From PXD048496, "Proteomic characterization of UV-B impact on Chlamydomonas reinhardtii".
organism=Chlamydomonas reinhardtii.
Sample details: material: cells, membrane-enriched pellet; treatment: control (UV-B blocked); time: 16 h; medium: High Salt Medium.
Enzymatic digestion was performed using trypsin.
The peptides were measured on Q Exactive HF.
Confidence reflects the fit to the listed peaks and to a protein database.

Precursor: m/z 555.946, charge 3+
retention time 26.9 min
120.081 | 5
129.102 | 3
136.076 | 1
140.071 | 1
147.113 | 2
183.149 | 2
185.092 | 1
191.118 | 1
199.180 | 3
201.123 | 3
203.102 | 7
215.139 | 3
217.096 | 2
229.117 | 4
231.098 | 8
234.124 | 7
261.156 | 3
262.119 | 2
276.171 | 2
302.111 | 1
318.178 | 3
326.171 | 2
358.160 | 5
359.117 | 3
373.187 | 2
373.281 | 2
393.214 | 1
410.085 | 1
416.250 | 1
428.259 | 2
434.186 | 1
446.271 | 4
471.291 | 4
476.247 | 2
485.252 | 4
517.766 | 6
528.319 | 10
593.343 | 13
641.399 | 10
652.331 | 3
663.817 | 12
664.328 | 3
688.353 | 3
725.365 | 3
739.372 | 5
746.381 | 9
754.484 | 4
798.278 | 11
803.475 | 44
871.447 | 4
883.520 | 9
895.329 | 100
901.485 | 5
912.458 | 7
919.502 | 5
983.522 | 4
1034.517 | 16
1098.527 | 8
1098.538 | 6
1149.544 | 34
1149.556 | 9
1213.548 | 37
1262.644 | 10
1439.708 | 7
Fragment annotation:
- 120.081: immonium F
- 129.102: y1-H2O
- 147.113: y1
- 234.124: a2
- 261.156: y2
- 262.119: b2
- 302.111: b3-NH3
- 318.178: y3
- 428.259: y4-H2O
- 446.271: y4
- 593.343: y5
- 803.475: y7
- 901.485: y8-NH3
Possible identities:
1. NFGSVNEDPIFKGNK 99%
Modified residues: none
Chemical formula: C74H112N20O24
Cleavages seen: 7 of 14
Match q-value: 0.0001
From protein: Chlorophyll a-b binding protein, chloroplastic (LhcI-3, Q75VY8)
Location: 142-156
Measured neutral mass: 1664.816 Da
Order not fixed by the main ion series: N1-F2, G3-D8, P9-I10
Probable co-eluting peptide: VEEILGPINK [z=2] - b2 229.117, b3 358.160, y4 471.291, y6 641.399, y7 754.484, y8 883.520